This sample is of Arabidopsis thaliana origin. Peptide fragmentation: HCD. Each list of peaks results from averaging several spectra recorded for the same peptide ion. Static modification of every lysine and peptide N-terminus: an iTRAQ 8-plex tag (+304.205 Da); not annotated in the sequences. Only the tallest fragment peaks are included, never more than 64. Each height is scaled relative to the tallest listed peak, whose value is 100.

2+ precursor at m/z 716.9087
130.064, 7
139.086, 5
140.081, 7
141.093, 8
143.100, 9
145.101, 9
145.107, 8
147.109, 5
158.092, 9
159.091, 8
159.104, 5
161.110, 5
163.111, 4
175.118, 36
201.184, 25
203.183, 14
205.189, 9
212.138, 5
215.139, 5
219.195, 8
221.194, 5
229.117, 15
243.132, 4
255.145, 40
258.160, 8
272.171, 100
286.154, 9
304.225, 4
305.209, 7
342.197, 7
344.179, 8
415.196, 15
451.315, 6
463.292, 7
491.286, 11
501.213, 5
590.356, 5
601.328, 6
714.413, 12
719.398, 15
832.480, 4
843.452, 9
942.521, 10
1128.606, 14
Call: WVEILSEPR 0.99
Modified residues: only the fixed ones
Formula: C59[13C]7H105N16[15N]O18
Explained intensity: 60%
Bonds covered: 6 of 8
Protein: Catalase-3 (CAT3, Q42547)
Protein's organism: Arabidopsis thaliana
Ions assigned:
130.064, 7 ?
139.086, 5 ?
140.081, 7 ?
141.093, 8 ?
143.100, 9 ?
145.101, 9 ?
145.107, 8 ?
147.109, 5 ?
158.092, 9 y1-NH3
159.091, 8 imm. W
159.104, 5 ?
161.110, 5 ?
163.111, 4 ?
175.118, 36 y1
201.184, 25 ?
203.183, 14 ?
205.189, 9 ?
212.138, 5 ?
215.139, 5 int. EI-CO
219.195, 8 ?
221.194, 5 ?
229.117, 15 int. VE
243.132, 4 int. EI
255.145, 40 y2-NH3
258.160, 8 ?
272.171, 100 y2
286.154, 9 ?
304.225, 4 ?
305.209, 7 cleaved tag
342.197, 7 int. VEI
344.179, 8 ?
415.196, 15 ?
451.315, 6 ?
463.292, 7 a1
491.286, 11 b1
501.213, 5 ?
590.356, 5 b2
601.328, 6 y5
714.413, 12 y6
719.398, 15 b3
832.480, 4 b4
843.452, 9 y7
942.521, 10 y8
1128.606, 14 ?